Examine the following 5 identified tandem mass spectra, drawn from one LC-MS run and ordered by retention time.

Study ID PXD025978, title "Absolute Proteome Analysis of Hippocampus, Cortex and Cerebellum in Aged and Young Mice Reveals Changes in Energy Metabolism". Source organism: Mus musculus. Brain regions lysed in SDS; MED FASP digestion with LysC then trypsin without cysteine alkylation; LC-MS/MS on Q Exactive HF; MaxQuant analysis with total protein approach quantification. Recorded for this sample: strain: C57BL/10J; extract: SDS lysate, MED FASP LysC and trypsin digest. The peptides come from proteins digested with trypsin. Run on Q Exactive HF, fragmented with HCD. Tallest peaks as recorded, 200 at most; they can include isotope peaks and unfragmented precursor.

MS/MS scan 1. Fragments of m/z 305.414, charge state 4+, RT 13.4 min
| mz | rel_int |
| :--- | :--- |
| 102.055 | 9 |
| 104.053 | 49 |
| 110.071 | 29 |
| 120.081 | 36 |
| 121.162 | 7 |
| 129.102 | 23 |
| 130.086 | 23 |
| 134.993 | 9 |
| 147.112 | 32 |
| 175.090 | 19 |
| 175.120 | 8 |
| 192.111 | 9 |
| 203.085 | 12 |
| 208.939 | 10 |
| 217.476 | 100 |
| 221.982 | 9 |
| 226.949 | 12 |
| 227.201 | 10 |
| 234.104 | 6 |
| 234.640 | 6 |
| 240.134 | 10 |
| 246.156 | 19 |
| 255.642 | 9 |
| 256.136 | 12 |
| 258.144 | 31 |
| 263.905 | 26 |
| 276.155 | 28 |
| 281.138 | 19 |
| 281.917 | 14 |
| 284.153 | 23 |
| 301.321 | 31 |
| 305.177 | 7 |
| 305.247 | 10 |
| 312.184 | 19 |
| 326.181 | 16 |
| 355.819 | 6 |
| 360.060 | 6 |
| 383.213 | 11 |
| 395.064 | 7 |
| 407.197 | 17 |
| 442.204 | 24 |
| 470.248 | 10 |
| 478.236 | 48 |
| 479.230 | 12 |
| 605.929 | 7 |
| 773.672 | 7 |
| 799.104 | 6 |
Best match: [-17.0265]-QSRSPLPSHAR
Match probability: 99%
Bond coverage: 6 of 10
Peaks accounted for: b(9)-H2O^2 at 478.236 | immonium H at 110.071 | b(4) at 442.204 | y(5)^2 at 284.153 | y(2) at 246.156 | y(3) at 383.213 | y(4) at 470.248 | y(3)^2 at 192.111 | y(1) at 175.120

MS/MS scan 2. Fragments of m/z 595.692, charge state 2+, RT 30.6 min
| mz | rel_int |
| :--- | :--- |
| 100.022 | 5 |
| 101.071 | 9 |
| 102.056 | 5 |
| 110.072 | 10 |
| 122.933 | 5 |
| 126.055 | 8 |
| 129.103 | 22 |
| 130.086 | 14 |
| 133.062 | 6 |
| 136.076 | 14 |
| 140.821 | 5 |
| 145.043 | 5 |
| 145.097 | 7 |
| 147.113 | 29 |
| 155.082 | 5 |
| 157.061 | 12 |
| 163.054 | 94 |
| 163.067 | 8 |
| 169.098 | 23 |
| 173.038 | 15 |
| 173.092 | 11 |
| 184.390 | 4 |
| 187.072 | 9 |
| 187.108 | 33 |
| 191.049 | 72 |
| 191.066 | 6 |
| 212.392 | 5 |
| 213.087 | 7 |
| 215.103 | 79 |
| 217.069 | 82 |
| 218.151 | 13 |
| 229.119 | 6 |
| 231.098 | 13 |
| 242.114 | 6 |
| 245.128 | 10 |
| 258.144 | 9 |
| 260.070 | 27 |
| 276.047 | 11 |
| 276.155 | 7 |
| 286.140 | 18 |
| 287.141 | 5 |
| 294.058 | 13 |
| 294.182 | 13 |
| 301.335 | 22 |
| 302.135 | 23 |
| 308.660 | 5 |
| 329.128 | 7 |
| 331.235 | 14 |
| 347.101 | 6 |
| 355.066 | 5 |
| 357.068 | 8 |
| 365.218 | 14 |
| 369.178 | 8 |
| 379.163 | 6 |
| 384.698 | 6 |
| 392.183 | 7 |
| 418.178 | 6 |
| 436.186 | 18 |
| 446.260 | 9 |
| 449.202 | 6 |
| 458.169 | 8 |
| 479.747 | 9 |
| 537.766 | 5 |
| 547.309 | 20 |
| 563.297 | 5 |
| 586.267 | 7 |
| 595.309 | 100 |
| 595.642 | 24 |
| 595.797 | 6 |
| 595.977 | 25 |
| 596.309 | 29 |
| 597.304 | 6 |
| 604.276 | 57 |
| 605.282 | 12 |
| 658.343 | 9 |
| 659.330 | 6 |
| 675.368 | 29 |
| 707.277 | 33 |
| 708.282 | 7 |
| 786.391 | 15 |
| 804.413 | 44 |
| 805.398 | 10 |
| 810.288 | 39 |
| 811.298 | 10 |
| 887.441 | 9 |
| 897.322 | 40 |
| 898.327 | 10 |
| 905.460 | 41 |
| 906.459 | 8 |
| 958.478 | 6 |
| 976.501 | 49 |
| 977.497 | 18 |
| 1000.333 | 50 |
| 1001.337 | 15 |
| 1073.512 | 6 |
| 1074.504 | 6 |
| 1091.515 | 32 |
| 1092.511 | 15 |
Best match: SCCSCCPAGCEK
Match probability: 99%
Bond coverage: 9 of 11
Peaks accounted for: a(2) at 163.054 | b(2) at 191.049 | y(6) at 604.276 | y(10) at 1000.333 | y(9) at 897.322 | y(8) at 810.288 | y(7) at 707.277 | y(1) at 147.113 | y(1)-H2O at 129.103 | y(4) at 436.186 | y(10) M+1 at 1001.337 | b(2)-H2O at 173.038 | y(1)-NH3 at 130.086 | b(3) at 294.058 | y(6) M+1 at 605.282 | b(3)-H2O at 276.047 | y(9) M+1 at 898.327 | y(8) M+1 at 811.298 | y(2)-H2O at 258.144 | internal-PAGCE at 458.169 | y(2) at 276.155 | y(7) M+1 at 708.282 | y(6)-H2O at 586.267 | internal-CPAG at 329.128 | y(3) at 379.163 | y(4)-H2O at 418.178 | immonium E at 102.056
Probably mixed in: VDATEQTDLAK (2+, m/z 595.80): b(2) at 215.103 | y(2) at 218.151 | b(3) at 286.140 | y(3) at 331.235 | y(4) at 446.260 | y(5) at 547.309 | y(6) at 675.368 | y(7) at 804.413 | y(8) at 905.460 | y(9) at 976.501 | y(10) at 1091.515

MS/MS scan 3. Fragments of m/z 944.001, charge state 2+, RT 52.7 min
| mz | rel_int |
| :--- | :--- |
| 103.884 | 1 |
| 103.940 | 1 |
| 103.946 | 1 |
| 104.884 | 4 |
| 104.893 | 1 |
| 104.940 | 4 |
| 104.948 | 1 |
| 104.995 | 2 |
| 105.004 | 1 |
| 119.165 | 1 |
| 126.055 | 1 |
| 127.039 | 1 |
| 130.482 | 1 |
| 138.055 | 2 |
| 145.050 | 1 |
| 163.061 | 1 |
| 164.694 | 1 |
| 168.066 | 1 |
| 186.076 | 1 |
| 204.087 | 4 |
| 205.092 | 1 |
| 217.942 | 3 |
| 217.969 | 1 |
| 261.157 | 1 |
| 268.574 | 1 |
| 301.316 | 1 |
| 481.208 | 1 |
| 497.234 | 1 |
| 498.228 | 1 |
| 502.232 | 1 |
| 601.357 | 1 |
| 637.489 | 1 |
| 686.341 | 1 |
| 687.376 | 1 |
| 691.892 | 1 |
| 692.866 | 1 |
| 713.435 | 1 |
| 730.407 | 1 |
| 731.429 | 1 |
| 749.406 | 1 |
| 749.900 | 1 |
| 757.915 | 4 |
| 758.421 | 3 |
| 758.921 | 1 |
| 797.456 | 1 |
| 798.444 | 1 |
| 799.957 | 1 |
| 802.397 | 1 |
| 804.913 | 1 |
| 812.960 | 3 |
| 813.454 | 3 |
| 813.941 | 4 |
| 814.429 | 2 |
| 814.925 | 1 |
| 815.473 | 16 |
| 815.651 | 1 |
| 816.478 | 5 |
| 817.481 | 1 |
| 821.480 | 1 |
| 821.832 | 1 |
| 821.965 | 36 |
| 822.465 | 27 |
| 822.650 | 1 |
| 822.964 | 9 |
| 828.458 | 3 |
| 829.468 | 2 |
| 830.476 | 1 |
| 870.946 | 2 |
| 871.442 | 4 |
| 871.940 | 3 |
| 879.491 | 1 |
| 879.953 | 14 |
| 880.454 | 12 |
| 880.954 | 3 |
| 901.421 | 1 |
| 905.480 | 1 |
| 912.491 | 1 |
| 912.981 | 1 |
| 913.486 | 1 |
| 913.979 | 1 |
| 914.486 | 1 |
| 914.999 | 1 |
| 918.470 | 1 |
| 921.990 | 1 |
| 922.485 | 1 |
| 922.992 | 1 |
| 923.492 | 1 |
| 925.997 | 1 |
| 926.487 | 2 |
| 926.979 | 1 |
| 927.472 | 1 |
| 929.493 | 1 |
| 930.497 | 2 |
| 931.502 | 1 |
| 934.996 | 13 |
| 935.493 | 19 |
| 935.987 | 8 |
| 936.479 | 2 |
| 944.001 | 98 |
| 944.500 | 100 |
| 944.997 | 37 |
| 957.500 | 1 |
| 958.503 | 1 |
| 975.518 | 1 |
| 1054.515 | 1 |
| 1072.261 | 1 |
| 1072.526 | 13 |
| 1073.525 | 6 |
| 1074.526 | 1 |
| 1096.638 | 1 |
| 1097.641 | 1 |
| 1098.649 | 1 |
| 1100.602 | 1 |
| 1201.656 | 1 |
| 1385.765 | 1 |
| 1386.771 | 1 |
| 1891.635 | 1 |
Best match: EDTRLATGLDGVRIENK
Match probability: 99%
Bond coverage: 11 of 16
Peaks accounted for: prec^2 M+1 at 944.500 | prec^2 at 944.001 | prec^2 M+2 at 944.997 | y(15)^2 at 821.965 | y(15)^2 M+1 at 822.465 | prec-NH3^2 at 935.493 | y(7) at 815.473 | prec-H2O^2 at 934.996 | b(10) at 1072.526 | y(15)^2 M+2 at 822.964 | prec-NH3^2 M+1 at 935.987 | b(10) M+1 at 1073.525 | y(7) M+1 at 816.478 | b(15)^2 at 813.941 | y(15)-NH3^2 at 813.454 | y(15)-H2O^2 at 812.960 | y(8) at 930.497 | b(16)^2 at 870.946 | b(10) M+2 at 1074.526 | b(9) at 957.500 | y(7)-NH3 at 798.444 | y(8)-NH3 at 913.486 | y(8) M+1 at 931.502 | y(8)-H2O at 912.491 | y(8)-NH3 M+1 at 914.486 | b(9) M+1 at 958.503 | y(16)^2 at 879.491 | b(10)-H2O at 1054.515 | y(13) M+1 at 1386.771 | b(4) at 502.232 | b(14)^2 at 749.406 | y(7) M+2 at 817.481 | y(11) at 1201.656 | y(13) at 1385.765 | b(13)^2 at 692.866 | y(7)-H2O at 797.456 | y(10) at 1100.602 | b(15)-H2O^2 at 804.913 | y(2) at 261.157 | b(6) at 686.341

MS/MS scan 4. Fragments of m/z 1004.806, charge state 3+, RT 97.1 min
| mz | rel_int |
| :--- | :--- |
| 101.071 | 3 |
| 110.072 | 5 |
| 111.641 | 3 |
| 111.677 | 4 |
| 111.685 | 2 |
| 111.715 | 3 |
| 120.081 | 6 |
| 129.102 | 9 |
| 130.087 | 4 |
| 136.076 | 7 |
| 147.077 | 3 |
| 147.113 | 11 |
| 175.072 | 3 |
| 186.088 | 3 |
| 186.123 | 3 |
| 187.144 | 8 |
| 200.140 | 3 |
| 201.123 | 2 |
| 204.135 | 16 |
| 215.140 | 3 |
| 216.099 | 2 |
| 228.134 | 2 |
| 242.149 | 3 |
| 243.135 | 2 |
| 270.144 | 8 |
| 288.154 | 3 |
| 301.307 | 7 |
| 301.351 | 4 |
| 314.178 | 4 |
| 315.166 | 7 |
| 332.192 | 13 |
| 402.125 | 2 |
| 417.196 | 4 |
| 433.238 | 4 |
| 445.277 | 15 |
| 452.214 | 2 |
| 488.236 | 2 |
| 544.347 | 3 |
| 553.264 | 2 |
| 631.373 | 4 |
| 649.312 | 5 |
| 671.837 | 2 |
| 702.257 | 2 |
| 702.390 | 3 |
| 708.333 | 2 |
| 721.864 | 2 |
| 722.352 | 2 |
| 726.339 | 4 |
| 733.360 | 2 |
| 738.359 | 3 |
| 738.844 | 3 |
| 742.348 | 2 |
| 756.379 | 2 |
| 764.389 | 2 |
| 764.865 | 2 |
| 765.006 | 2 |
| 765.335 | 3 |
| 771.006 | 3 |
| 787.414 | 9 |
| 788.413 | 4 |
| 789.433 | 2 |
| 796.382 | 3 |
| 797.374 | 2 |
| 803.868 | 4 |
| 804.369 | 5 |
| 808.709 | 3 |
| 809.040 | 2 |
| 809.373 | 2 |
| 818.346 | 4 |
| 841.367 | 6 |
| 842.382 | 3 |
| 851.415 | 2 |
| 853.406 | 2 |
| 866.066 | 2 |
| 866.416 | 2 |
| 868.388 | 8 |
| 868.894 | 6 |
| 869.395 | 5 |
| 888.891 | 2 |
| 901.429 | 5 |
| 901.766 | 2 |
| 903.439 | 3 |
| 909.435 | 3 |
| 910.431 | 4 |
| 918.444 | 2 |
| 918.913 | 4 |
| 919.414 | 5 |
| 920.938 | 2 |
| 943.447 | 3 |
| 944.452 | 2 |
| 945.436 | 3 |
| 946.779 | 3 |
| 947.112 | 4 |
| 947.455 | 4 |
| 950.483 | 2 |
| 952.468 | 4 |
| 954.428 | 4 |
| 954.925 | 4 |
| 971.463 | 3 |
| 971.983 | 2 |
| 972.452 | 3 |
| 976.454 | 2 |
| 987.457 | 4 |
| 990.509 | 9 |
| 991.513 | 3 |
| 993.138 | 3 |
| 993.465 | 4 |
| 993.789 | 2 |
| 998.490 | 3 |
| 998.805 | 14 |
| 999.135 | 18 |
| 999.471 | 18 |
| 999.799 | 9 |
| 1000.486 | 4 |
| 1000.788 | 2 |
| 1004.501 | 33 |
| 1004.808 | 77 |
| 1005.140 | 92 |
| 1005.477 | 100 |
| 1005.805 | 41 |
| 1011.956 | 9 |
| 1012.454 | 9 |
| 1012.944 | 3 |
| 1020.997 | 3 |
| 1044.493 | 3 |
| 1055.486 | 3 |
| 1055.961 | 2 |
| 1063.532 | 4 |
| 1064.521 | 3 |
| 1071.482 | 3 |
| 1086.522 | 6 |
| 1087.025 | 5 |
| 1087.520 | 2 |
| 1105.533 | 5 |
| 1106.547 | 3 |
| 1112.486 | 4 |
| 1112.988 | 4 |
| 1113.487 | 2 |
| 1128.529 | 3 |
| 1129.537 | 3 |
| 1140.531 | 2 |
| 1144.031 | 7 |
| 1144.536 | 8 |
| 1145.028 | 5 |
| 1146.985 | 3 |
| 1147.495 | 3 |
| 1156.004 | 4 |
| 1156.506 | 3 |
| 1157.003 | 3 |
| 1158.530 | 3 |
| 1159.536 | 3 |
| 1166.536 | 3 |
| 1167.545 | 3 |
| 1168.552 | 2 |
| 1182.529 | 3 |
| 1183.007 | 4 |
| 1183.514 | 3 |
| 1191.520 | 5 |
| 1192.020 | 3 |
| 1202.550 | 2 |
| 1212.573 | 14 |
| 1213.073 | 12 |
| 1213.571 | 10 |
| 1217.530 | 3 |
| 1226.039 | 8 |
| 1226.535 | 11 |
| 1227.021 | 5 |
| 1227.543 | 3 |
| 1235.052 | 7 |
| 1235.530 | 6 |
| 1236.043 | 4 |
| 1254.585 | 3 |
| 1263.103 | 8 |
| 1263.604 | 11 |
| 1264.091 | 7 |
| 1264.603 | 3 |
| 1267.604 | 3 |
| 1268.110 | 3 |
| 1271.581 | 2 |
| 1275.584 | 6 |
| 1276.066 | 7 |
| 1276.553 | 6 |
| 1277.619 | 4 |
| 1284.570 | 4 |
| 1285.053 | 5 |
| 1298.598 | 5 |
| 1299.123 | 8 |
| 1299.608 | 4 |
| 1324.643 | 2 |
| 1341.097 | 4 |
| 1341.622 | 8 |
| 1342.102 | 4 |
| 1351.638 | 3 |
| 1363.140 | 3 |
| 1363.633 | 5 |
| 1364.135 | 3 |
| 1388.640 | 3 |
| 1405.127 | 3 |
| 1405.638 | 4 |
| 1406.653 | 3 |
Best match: SSLEATHDMVTRFMETADSNSASVLQGK
Match probability: 99%
Bond coverage: 24 of 27
Peaks accounted for: prec^3 M+2 at 1005.477 | prec^3 M+1 at 1005.140 | prec^3 at 1004.808 | prec^3 M+3 at 1005.805 | prec-H2O^3 M+2 at 999.471 | prec-H2O^3 M+1 at 999.135 | y(2) at 204.135 | y(4) at 445.277 | prec-H2O^3 at 998.805 | y(22)^2 at 1212.573 | y(3) at 332.192 | y(22)^2 M+1 at 1213.073 | y(23)^2 M+1 at 1263.604 | y(1) at 147.113 | b(23)-H2O^2 M+1 at 1226.535 | y(22)^2 M+2 at 1213.571 | prec-H2O^3 M+3 at 999.799 | y(10) at 990.509 | y(1)-H2O at 129.102 | b(18)^2 M+1 at 1012.454 | b(18)^2 at 1011.956 | y(21)^2 M+1 at 1144.536 | b(15)^2 at 868.388 | b(3)-H2O at 270.144 | y(23)^2 at 1263.103 | b(23)-H2O^2 at 1226.039 | y(21)^2 at 1144.031 | b(24)-NH3^2 at 1276.066 | y(3)-NH3 at 315.166 | b(23)^2 at 1235.052 | b(24)-H2O^2 at 1275.584 | b(15)^2 M+1 at 868.894 | b(8) at 841.367 | immonium F at 120.081 | y(20)^2 at 1086.522 | y(25)^2 M+1 at 1363.633 | y(11) at 1105.533 | y(24)^2 at 1298.598 | b(16)^2 M+1 at 919.414 | immonium H at 110.072 | b(22)^2 at 1191.520 | b(15)^2 M+2 at 869.395 | y(20)^2 M+1 at 1087.025 | y(21)^2 M+2 at 1145.028 | b(14)^2 M+1 at 804.369 | b(16)^2 at 918.913 | b(22)-NH3^2 at 1183.007 | y(26)^3 M+1 at 947.112 | y(13) at 1277.619 | y(1)-NH3 at 130.087 | b(17)^2 at 954.428 | b(7) at 726.339 | b(25)^2 at 1341.097 | b(24)^2 at 1284.570 | y(6) at 631.373 | b(20)^2 M+1 at 1112.988 | b(14)^2 at 803.868 | b(21)^2 at 1156.004 | b(4) at 417.196 | b(26)^2 M+1 at 1405.638 | b(17)^2 M+1 at 954.925 | b(20)^2 at 1112.486 | y(5) at 544.347 | internal-LE-CO at 215.140 | b(22)-NH3^2 M+1 at 1183.514 | b(21)^2 M+2 at 1157.003 | b(3) at 288.154 | y(25)^2 at 1363.140 | y(26)^3 at 946.779 | y(18)^2 at 971.463 | y(19)^2 at 1020.997 | b(26)^2 at 1405.127 | b(17)-H2O^2 at 945.436 | b(21)^2 M+1 at 1156.506 | y(23)-NH3^2 at 1254.585 | b(21)-H2O^2 M+1 at 1147.495 | a(2) at 147.077 | y(10) M+1 at 991.513 | b(2) at 175.072 | b(10) at 1071.482 | y(2)-H2O at 186.123 | b(13)^2 at 738.359 | b(21)-H2O^2 at 1146.985 | b(22)-H2O^2 at 1182.529 | immonium Q at 101.071 | internal-QG at 186.088 | b(22)^2 M+1 at 1192.020 | internal-LQ at 242.149 | y(25)^2 M+2 at 1364.135 | y(14)-H2O at 1388.640 | internal-LE at 243.135 | b(7)-H2O at 708.333 | y(8) at 789.433 | y(17)^2 at 920.938 | y(20)^2 M+2 at 1087.520 | internal-SL at 201.123 | b(5) at 488.236 | b(20)^2 M+2 at 1113.487

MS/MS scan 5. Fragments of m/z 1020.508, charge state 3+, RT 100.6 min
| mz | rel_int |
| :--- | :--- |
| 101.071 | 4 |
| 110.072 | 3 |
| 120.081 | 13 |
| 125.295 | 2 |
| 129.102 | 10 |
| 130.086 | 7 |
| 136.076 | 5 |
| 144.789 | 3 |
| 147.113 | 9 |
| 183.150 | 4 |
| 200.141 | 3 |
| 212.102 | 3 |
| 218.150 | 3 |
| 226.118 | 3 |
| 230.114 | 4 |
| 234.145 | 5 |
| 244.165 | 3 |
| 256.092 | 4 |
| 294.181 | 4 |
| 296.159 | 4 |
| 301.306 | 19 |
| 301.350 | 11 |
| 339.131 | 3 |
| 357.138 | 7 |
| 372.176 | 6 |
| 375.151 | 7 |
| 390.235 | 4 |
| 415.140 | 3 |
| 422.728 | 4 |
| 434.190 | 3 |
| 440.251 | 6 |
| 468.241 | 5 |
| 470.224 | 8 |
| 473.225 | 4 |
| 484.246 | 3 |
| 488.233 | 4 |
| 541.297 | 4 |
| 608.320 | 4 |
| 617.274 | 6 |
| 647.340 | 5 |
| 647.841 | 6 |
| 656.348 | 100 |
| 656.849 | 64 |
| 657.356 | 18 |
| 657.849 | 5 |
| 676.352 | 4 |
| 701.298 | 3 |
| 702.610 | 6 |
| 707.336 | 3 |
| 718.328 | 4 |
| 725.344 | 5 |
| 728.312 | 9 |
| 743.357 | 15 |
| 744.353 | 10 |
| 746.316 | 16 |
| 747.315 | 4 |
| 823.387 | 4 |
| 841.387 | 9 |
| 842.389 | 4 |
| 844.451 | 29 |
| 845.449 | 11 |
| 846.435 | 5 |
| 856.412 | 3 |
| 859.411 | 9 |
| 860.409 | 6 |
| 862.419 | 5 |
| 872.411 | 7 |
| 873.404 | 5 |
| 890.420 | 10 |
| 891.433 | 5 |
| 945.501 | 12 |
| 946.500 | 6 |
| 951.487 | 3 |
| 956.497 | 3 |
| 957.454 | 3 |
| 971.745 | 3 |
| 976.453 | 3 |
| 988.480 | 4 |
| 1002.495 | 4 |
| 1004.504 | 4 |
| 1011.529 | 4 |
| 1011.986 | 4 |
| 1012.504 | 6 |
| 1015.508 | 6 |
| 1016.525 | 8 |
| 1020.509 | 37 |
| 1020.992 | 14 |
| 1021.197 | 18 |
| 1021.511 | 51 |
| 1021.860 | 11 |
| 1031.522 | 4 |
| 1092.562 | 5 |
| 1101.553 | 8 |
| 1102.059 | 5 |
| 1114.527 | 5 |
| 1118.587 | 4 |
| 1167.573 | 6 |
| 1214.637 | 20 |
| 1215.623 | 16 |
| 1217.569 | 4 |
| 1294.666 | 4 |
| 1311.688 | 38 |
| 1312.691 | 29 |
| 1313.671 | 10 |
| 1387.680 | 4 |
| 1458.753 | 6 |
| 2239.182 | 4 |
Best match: DSATLEEIPLTQTSDFPPTATPASAQTAAK
Match probability: 99%
Bond coverage: 15 of 29
Peaks accounted for: y(14)^2 at 656.348 | y(14)^2 M+1 at 656.849 | y(14) at 1311.688 | prec^3 at 1020.509 | y(14) M+1 at 1312.691 | y(9) at 844.451 | y(13) at 1214.637 | y(14)^2 M+2 at 657.356 | b(7) at 746.316 | immonium F at 120.081 | y(10) at 945.501 | y(9) M+1 at 845.449 | y(1)-H2O at 129.102 | b(7)-H2O at 728.312 | b(8) at 859.411 | b(8)-H2O at 841.387 | y(1) at 147.113 | b(5)-H2O at 470.224 | y(11) at 1016.525 | b(4) at 375.151 | y(1)-NH3 at 130.086 | b(4)-H2O at 357.138 | internal-PLTQ at 440.251 | y(14)-NH3^2 at 647.841 | y(15) at 1458.753 | y(10) M+1 at 946.500 | internal-LEE at 372.176 | b(8) M+1 at 860.409 | b(6) at 617.274 | y(14)-H2O^2 at 647.340 | b(8)-H2O M+1 at 842.389 | internal-PLTQT at 541.297 | y(7) at 676.352 | internal-TQ at 230.114 | y(9)^2 at 422.728 | internal-PPT at 296.159 | a(7) at 718.328 | b(5) at 488.233 | b(3)-H2O at 256.092 | immonium Q at 101.071 | y(4) at 390.235 | internal-TLEE at 473.225 | b(7) M+1 at 747.315 | y(14)-NH3 at 1294.666 | y(2) at 218.150 | y(2)-H2O at 200.141 | internal-TQ-H2O at 212.102